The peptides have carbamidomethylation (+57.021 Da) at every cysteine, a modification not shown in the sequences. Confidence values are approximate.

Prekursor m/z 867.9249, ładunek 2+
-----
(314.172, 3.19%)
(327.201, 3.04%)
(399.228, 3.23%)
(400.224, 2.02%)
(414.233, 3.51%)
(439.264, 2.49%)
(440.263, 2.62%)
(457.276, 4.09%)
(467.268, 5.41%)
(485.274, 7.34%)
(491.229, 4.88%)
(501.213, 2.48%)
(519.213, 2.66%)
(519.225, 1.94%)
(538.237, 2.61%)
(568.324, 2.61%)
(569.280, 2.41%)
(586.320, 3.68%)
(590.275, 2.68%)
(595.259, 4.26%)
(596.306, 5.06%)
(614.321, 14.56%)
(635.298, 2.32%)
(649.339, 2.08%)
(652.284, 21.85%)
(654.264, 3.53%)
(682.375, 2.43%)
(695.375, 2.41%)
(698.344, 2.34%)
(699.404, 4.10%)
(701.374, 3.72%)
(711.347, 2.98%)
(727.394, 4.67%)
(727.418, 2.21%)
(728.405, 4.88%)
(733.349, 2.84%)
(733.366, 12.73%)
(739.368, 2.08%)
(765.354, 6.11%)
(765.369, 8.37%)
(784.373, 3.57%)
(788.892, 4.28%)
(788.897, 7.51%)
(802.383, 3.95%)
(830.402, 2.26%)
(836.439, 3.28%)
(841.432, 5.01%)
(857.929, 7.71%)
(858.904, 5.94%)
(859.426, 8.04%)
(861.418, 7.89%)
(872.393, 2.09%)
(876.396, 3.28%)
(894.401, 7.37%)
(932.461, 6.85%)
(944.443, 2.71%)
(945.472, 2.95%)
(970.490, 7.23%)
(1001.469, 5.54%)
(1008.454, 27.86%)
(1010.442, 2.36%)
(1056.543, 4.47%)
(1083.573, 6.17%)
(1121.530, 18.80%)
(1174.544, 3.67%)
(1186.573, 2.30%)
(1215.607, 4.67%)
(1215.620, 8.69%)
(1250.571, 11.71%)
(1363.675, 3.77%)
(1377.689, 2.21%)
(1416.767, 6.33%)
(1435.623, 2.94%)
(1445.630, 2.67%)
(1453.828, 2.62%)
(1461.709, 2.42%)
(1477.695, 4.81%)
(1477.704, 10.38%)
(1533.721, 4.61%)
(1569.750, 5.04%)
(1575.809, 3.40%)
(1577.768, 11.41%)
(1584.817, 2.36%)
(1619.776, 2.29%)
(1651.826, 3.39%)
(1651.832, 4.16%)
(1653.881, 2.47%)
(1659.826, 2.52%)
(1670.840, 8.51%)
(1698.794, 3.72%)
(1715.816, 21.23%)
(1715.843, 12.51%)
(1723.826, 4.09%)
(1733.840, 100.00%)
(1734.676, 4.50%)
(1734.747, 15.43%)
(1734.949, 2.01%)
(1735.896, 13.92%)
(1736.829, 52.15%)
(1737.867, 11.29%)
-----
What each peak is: y9 at 1008.454, y6 at 652.284, y10 at 1121.530, b7 at 614.321, y11 at 1250.571, y14 at 1477.704, y7 at 765.369, precursor-NH3 2+ at 859.426, y8 at 894.401, b6 at 485.274, b10 at 970.490, b11 at 1083.573, precursor-H2O 2+ at 858.904, b6-H2O at 467.268, b7-H2O at 596.306, b9 at 841.432, b8 at 727.394, y15 2+ at 788.892, y5 at 595.259, a8 at 699.404, a6 at 457.276, y12 at 1363.675, a7 at 586.320, y8-H2O at 876.396, y4 at 538.237, y14 2+ at 739.368
Proposed peptide: ASVGGLEINEIGGM(ox)M(ox)PK
Chance of being right: 99%
PTMs: oxidation on M14 and oxidation on M15
Formula: C72H123N19O26S2
Monoisotopic mass: 1733.8328 Da
Backbone bonds with an ion: 11 of 16
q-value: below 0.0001

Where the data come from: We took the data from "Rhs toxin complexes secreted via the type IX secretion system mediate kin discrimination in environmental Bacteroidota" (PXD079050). The analysed material came from Chryseobacterium nematophagum. Sample conditions: material: culture supernatant (secreted proteins); time: overnight culture; extract: TCA precipitation. enzyme=trypsin. Recorded on timsTOF HT.